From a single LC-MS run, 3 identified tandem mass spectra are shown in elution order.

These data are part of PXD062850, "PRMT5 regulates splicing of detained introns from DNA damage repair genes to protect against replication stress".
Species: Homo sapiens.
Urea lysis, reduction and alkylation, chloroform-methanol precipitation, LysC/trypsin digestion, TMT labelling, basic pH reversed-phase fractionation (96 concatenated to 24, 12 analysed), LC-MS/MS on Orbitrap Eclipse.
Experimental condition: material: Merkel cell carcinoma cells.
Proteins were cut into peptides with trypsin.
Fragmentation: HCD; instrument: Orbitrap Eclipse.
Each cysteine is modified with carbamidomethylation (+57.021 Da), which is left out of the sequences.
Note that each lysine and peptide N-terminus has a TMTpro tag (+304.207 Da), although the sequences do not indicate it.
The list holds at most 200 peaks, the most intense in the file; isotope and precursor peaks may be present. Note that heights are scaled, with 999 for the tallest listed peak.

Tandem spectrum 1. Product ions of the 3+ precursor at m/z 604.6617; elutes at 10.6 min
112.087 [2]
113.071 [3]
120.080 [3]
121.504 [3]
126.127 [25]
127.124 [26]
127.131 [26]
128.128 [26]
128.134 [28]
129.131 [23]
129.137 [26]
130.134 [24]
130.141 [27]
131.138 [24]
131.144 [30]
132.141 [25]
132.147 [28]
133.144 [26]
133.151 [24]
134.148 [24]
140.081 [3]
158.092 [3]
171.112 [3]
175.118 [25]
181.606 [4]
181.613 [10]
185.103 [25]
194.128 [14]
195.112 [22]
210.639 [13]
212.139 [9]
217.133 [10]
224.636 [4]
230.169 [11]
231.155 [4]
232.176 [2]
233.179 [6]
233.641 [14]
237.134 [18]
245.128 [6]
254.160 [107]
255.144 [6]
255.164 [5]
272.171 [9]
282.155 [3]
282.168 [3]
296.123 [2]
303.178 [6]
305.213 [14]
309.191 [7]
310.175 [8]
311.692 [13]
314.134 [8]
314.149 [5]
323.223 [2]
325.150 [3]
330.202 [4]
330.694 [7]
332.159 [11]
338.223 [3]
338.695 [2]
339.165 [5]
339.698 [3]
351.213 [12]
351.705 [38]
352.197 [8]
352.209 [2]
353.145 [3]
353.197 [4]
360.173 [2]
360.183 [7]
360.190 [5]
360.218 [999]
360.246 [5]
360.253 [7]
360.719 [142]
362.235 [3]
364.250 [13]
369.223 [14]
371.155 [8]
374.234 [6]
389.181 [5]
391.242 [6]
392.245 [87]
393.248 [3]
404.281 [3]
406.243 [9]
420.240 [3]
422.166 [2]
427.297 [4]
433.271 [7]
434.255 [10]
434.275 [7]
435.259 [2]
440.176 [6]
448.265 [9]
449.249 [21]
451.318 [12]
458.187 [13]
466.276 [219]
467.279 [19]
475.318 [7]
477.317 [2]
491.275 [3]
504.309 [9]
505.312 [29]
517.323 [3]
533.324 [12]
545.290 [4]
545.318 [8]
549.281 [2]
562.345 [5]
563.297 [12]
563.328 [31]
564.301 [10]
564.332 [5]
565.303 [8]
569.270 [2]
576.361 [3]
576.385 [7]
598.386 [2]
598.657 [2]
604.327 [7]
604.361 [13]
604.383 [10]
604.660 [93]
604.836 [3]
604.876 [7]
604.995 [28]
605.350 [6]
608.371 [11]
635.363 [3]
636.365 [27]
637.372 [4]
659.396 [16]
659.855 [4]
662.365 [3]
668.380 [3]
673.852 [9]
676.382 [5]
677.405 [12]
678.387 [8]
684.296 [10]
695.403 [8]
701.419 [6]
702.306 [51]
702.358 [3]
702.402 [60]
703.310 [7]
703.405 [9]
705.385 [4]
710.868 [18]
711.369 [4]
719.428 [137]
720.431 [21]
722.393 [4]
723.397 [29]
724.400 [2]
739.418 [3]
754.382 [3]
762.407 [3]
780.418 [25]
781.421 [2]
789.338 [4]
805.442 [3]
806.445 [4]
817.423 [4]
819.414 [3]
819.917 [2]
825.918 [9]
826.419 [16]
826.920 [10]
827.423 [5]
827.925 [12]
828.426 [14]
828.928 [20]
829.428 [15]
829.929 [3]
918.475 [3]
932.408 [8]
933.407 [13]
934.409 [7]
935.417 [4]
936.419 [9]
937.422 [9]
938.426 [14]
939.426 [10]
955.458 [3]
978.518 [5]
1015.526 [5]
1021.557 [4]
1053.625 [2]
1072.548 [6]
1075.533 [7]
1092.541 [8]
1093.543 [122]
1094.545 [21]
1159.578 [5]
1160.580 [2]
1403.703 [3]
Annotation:
| m/z | ion |
|---|---|
| 112.087 | immonium R-NH3 |
| 120.080 | immonium F |
| 126.127 | tag reporter |
| 127.124 | tag reporter |
| 127.131 | tag reporter |
| 128.128 | tag reporter |
| 128.134 | tag reporter |
| 129.131 | tag reporter |
| 129.137 | tag reporter |
| 130.134 | tag reporter |
| 130.141 | tag reporter |
| 131.138 | tag reporter |
| 131.144 | tag reporter |
| 132.141 | tag reporter |
| 132.147 | tag reporter |
| 133.144 | tag reporter |
| 133.151 | tag reporter |
| 134.148 | tag reporter |
| 158.092 | y1-NH3 |
| 175.118 | y1 |
| 195.112 | int PP |
| 217.133 | int PF-CO |
| 233.641 | y4^2+ |
| 245.128 | int PF |
| 254.160 | y2-H2O |
| 255.144 | y2-NH3 |
| 255.164 | y2-H2O 13C |
| 272.171 | y2 |
| 296.123 | int PTD-H2O |
| 303.178 | y5-NH3^2+ |
| 305.213 | cleaved tag |
| 311.692 | y5^2+ |
| 314.134 | int PTD |
| 314.149 | int PFS-H2O |
| 332.159 | int PFS |
| 351.213 | y3-H2O |
| 351.705 | y6-NH3^2+ |
| 352.197 | y3-NH3 |
| 352.209 | y6-NH3^2+ 13C |
| 353.197 | y3-NH3 13C |
| 360.218 | y6^2+ |
| 360.719 | y6^2+ 13C |
| 364.250 | a1 |
| 369.223 | y3 |
| 371.155 | int GPTD |
| 389.181 | int PFSG |
| 392.245 | b1 |
| 393.248 | b1 13C |
| 448.265 | y4-H2O |
| 449.249 | y4-NH3 |
| 466.276 | y4 |
| 467.279 | y4 13C |
| 545.290 | y10^2+ |
| 545.318 | int PRPPP |
| 598.657 | parent-H2O^3+ |
| 604.660 | parent^3+ |
| 604.995 | parent^3+ 13C |
| 608.371 | a3 |
| 636.365 | b3 |
| 637.372 | b3 13C |
| 673.852 | b10^2+ |
| 695.403 | a4 |
| 702.358 | y13-NH3^2+ |
| 702.402 | y6-NH3 |
| 703.405 | y6-NH3 13C |
| 705.385 | b4-H2O |
| 710.868 | y13^2+ |
| 711.369 | y13^2+ 13C |
| 719.428 | y6 |
| 720.431 | y6 13C |
| 723.397 | b4 |
| 724.400 | b4 13C |
| 762.407 | b5-H2O |
| 780.418 | b5 |
| 781.421 | b5 13C |
| 817.423 | y7-NH3 |
| 918.475 | y8-NH3 |
| 978.518 | b7 |
| 1015.526 | y9-NH3 |
| 1072.548 | y10-NH3 |
| 1075.533 | b8-H2O |
| 1093.543 | b8 |
| 1094.545 | b8 13C |
| 1159.578 | y11-NH3 |
| 1160.580 | y11-NH3 13C |
| 1403.703 | y13-NH3 |
Best hit: SPFSGPTDPRPPPR, probability 99%
Modifications: only the fixed ones | Chemical formula: C75[13C]7H127N21[15N]2O23

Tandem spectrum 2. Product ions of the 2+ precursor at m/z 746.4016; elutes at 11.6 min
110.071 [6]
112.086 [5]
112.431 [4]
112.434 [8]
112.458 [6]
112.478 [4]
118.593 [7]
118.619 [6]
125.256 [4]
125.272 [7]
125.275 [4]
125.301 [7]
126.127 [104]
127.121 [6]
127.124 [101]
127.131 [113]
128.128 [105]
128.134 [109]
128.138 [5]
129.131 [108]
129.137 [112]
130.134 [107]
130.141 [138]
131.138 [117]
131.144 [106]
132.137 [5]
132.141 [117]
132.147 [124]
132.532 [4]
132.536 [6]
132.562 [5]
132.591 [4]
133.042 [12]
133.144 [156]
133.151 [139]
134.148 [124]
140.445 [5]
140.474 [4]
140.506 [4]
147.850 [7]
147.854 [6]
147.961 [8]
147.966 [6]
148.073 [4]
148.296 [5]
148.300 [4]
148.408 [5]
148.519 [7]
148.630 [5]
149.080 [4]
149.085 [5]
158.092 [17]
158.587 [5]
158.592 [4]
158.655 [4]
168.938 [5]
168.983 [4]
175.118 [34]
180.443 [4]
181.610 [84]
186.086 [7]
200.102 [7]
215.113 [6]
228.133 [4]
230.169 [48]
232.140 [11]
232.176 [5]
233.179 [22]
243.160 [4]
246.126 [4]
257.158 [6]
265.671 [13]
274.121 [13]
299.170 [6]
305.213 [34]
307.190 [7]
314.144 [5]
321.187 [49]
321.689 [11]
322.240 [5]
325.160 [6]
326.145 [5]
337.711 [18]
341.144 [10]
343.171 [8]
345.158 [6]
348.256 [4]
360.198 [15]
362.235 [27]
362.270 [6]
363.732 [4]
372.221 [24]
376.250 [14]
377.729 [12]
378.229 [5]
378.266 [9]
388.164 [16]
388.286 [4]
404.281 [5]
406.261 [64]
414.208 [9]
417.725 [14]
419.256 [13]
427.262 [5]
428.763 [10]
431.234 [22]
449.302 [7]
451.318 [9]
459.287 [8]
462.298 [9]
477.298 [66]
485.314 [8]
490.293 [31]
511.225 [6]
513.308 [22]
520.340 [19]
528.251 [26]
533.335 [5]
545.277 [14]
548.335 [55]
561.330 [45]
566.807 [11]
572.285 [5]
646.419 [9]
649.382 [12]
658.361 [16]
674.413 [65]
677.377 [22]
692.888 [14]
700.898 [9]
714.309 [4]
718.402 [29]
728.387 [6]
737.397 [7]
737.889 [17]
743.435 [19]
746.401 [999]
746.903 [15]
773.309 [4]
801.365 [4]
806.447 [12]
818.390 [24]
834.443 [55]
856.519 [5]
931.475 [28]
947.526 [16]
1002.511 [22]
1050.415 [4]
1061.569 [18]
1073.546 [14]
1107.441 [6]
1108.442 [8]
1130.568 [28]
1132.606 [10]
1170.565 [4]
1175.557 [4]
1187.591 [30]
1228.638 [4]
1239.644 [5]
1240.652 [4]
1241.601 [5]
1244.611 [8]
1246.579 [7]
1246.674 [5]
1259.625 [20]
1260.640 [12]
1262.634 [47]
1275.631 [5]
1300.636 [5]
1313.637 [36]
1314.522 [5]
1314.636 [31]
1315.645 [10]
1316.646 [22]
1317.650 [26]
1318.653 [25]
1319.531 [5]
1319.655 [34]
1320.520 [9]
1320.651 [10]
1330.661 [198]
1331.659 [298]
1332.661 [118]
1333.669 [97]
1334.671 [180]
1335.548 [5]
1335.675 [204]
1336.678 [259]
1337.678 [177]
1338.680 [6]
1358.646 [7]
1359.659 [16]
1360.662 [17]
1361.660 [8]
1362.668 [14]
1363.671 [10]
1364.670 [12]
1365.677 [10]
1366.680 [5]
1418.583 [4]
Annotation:
| m/z | ion |
|---|---|
| 112.086 | immonium R-NH3 |
| 126.127 | tag reporter |
| 127.121 | tag reporter |
| 127.124 | tag reporter |
| 127.131 | tag reporter |
| 128.128 | tag reporter |
| 128.134 | tag reporter |
| 128.138 | tag reporter |
| 129.131 | tag reporter |
| 129.137 | tag reporter |
| 130.134 | tag reporter |
| 130.141 | tag reporter |
| 131.138 | tag reporter |
| 131.144 | tag reporter |
| 132.137 | tag reporter |
| 132.141 | tag reporter |
| 132.147 | tag reporter |
| 133.042 | immonium C(cam) |
| 133.144 | tag reporter |
| 133.151 | tag reporter |
| 134.148 | tag reporter |
| 158.092 | y1-NH3 |
| 175.118 | y1 |
| 200.102 | int GAA |
| 215.113 | y2-NH3 |
| 232.140 | y2 |
| 299.170 | int LNA |
| 305.213 | cleaved tag |
| 314.144 | int NAQ |
| 343.171 | y3-NH3 |
| 345.158 | int ALC |
| 360.198 | y3 |
| 362.235 | b1 |
| 388.164 | int CLN |
| 414.208 | y4-NH3 |
| 419.256 | b2 |
| 431.234 | y4 |
| 462.298 | a3 |
| 490.293 | b3 |
| 528.251 | y5-NH3 |
| 533.335 | a4 |
| 545.277 | y5 |
| 561.330 | b4 |
| 646.419 | a5 |
| 658.361 | y6 |
| 674.413 | b5 |
| 737.397 | parent-H2O^2+ |
| 737.889 | parent-NH3^2+ |
| 746.401 | parent^2+ |
| 746.903 | parent^2+ 13C |
| 801.365 | y7-NH3 |
| 806.447 | a6 |
| 818.390 | y7 |
| 834.443 | b6 |
| 931.475 | y8 |
| 947.526 | b7 |
| 1002.511 | y9 |
| 1061.569 | b8 |
| 1073.546 | y10 |
| 1130.568 | y11 |
| 1132.606 | b9 |
Best hit: GGAALCLNAQGR, probability 99%
Modifications: only the fixed ones | Chemical formula: C55[13C]7H107N19[15N]2O19S

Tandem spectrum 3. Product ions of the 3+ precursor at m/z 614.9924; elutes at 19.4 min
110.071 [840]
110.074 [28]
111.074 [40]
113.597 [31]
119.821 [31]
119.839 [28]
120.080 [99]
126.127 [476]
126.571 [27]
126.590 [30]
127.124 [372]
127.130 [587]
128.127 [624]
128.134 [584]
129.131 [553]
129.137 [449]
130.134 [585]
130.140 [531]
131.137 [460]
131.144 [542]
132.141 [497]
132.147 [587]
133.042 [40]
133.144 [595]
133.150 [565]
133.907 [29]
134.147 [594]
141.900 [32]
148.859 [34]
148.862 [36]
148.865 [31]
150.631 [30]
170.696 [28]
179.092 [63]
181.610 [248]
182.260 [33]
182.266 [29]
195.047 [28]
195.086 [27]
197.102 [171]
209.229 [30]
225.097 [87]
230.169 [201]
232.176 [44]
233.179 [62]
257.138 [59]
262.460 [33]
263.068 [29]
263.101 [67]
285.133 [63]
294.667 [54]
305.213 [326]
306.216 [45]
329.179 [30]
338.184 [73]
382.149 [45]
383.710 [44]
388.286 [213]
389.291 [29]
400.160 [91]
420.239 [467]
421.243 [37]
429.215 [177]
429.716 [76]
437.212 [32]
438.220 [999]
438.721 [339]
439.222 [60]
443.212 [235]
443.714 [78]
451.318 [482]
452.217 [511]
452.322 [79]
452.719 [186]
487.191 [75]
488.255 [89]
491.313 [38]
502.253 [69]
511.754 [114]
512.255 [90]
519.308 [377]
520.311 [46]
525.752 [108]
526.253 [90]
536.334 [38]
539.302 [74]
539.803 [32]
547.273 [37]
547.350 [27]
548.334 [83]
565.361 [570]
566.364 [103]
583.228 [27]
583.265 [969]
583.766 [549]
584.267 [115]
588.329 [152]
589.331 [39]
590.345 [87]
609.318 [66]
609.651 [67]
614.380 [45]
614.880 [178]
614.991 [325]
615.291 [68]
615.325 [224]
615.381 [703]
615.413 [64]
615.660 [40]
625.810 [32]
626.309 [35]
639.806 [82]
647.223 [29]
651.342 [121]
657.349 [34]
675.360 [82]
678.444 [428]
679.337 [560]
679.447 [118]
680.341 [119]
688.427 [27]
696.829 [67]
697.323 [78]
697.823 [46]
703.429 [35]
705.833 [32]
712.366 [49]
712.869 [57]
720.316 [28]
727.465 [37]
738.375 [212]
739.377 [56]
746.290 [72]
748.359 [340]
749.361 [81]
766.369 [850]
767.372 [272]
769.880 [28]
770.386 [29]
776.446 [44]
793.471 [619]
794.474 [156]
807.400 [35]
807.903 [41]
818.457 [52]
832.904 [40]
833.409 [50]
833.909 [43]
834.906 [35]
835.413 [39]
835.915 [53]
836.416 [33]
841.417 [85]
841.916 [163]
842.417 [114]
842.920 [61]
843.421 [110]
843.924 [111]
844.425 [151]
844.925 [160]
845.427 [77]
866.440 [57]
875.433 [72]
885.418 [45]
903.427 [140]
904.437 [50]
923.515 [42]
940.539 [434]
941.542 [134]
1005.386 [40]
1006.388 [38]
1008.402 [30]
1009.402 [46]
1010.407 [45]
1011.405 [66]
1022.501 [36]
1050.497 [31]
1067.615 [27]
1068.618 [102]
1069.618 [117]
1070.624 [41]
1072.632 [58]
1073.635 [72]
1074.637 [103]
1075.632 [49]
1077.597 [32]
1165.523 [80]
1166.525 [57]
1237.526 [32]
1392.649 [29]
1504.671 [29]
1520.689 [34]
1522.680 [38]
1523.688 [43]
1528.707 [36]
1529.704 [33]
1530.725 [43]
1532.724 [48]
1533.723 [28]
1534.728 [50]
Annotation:
| m/z | ion |
|---|---|
| 110.071 | immonium H |
| 111.074 | immonium H 13C |
| 120.080 | immonium F |
| 126.127 | tag reporter |
| 127.124 | tag reporter |
| 127.130 | tag reporter |
| 128.127 | tag reporter |
| 128.134 | tag reporter |
| 129.131 | tag reporter |
| 129.137 | tag reporter |
| 130.134 | tag reporter |
| 130.140 | tag reporter |
| 131.137 | tag reporter |
| 131.144 | tag reporter |
| 132.141 | tag reporter |
| 132.147 | tag reporter |
| 133.042 | immonium C(cam) |
| 133.144 | tag reporter |
| 133.150 | tag reporter |
| 134.147 | tag reporter |
| 197.102 | int SH-CO |
| 225.097 | int SH |
| 257.138 | int HF-CO |
| 263.101 | int FD |
| 285.133 | int HF |
| 305.213 | cleaved tag |
| 306.216 | cleaved tag 13C |
| 400.160 | int HFD |
| 420.239 | b1 |
| 421.243 | b1 13C |
| 443.212 | b5-H2O^2+ |
| 443.714 | b5-H2O^2+ 13C |
| 451.318 | y1 |
| 452.217 | b5^2+ |
| 452.322 | y1 13C |
| 452.719 | b5^2+ 13C |
| 487.191 | int SHFD |
| 491.313 | a2 |
| 519.308 | b2 |
| 520.311 | b2 13C |
| 525.752 | b6^2+ |
| 526.253 | b6^2+ 13C |
| 539.302 | y6^2+ |
| 539.803 | y6^2+ 13C |
| 547.350 | y2-H2O |
| 548.334 | y2-NH3 |
| 565.361 | y2 |
| 566.364 | y2 13C |
| 583.265 | b7^2+ |
| 583.766 | b7^2+ 13C |
| 584.267 | b7^2+ 13C2 |
| 609.318 | parent-NH3^3+ |
| 609.651 | parent-NH3^3+ 13C |
| 614.991 | parent^3+ |
| 615.325 | parent^3+ 13C |
| 615.660 | parent^3+ 13C2 |
| 639.806 | b8^2+ |
| 651.342 | a3 |
| 678.444 | y3 |
| 679.337 | b3 |
| 679.447 | y3 13C |
| 680.341 | b3 13C |
| 696.829 | b9^2+ |
| 712.366 | y9^2+ |
| 712.869 | y9^2+ 13C |
| 738.375 | a4 |
| 739.377 | a4 13C |
| 748.359 | b4-H2O |
| 749.361 | b4-H2O 13C |
| 766.369 | b4 |
| 767.372 | b4 13C |
| 776.446 | y4-NH3 |
| 793.471 | y4 |
| 794.474 | y4 13C |
| 875.433 | a5 |
| 885.418 | b5-H2O |
| 903.427 | b5 |
| 904.437 | b5 13C |
| 923.515 | y5-NH3 |
| 940.539 | y5 |
| 941.542 | y5 13C |
| 1022.501 | a6 |
| 1050.497 | b6 |
| 1077.597 | y6 |
| 1165.523 | b7 |
| 1166.525 | b7 13C |
| 1392.649 | b9 |
Best hit: DVCSHFDLNK, probability 99%
Modifications: only the fixed ones | Chemical formula: C68[13C]14H129N17[15N]4O24S